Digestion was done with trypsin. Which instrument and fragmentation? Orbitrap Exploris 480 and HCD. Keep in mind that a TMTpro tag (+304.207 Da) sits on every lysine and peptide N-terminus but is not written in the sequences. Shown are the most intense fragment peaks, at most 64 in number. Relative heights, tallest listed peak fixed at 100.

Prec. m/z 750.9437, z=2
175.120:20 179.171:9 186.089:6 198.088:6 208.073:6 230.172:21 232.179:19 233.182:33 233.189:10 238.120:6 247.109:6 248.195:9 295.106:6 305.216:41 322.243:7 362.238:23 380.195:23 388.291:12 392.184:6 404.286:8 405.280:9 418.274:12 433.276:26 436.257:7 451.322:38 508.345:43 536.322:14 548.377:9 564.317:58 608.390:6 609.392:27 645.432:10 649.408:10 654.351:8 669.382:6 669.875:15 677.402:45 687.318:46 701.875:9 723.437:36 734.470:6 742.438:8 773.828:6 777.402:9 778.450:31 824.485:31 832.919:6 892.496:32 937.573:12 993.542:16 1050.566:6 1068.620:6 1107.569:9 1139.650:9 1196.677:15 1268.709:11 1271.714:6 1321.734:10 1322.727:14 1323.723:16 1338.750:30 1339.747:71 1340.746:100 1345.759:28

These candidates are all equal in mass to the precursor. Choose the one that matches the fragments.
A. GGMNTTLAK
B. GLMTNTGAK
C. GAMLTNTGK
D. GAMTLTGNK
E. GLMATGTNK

Choice C (GAMLTNTGK). In terms of matched b and y ions, the counts are 4 for A, 4 for B, 16 for C, 10 for D and 8 for E.

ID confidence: high, 99%
Explained peaks: {"564.317": "b3", "677.402": "b4", "508.345": "y2", "305.216": "intact tag", "451.322": "y1", "723.437": "y4", "892.496": "b6", "778.450": "b5", "824.485": "y5", "609.392": "y3", "433.276": "b2", "362.238": "b1", "993.542": "b7", "536.322": "a3", "937.573": "y6", "649.408": "a4", "1139.650": "y8", "405.280": "a2", "1050.566": "b8", "1068.620": "y7"}